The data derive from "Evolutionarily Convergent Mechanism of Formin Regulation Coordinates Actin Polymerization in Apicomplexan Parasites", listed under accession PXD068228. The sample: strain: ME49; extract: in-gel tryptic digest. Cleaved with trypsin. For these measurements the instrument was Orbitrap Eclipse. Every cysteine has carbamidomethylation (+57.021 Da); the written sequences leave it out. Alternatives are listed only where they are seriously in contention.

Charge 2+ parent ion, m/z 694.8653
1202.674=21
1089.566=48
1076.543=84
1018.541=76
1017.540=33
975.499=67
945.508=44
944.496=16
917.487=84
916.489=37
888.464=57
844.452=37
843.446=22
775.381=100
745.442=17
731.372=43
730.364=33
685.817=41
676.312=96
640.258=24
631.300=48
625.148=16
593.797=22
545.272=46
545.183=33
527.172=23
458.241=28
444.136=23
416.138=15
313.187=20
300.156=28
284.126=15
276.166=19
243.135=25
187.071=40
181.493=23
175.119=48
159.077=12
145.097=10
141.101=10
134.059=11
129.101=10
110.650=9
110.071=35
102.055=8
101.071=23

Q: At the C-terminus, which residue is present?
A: Arginine, R.

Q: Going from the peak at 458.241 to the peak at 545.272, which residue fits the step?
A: With a residue mass of 87.032, serine (S) matches the gap of 87.031.

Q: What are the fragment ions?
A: y(1) +R = 175.119, y(4) +PAD = 458.241, y(5) +S = 545.272, y(6) +M = 676.312, y(7) +V = 775.381, y(8) +L = 888.464, y(9) +S = 975.499, y(10) +T = 1076.543, b(3) +LAQ = 313.187, b(8) = 844.452, y(11)-H2O 2+ = 593.797, int PAD = 284.126, imm(Q) = 101.071

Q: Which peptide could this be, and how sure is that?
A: LAQTSLVMSPADR, 0.99

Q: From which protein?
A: Transmembrane protein (TGME49_232020, S8GAT4), residues 1100 to 1112.

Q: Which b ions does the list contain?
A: b3 and b8.

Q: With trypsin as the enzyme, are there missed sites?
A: No missed cleavages.